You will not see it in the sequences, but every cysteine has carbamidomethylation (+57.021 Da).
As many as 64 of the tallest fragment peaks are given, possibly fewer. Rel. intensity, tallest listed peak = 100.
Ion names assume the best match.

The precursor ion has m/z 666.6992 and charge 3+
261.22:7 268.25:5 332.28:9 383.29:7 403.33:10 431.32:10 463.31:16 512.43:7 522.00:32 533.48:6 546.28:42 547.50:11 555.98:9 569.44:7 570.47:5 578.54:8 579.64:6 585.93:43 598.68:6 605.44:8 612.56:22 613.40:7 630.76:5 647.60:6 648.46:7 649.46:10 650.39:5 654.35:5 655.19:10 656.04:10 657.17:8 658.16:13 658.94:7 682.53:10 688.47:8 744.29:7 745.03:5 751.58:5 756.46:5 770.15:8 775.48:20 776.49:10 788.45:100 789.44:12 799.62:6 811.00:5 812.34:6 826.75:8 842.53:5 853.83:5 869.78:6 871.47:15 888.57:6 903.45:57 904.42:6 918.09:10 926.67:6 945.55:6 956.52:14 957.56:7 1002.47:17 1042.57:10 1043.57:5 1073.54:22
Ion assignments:
y10^2	522.00
b10^2	612.56
y7	775.48
y8-NH3	871.47
b7	956.52
y10	1042.57
y7 13C	776.49
b5	682.53
b9^2	555.98
y6	688.47
b14^2	826.75
b13^2	770.15
b4	569.44
b7 13C	957.56
y8	888.57
b16^2	926.67
y9	945.55
y10 13C	1043.57
b6	842.53
Top candidate: RWLLLCNPGLSDIIAEK
Probability: 0.99
Alternative assignments: none
Molecular formula: C90H148N24O25S
Matched intensity: 27%
Observed mass: 1997.076 Da

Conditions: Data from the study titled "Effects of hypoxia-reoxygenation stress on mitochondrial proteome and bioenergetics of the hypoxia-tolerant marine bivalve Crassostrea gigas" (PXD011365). organism=Magallana gigas. The sample: material: gill mitochondria; extract: phosphoprotein-enriched mitochondrial proteins. The digestion used trypsin. Fragments were measured at unit resolution, so match them within 0.5 m/z.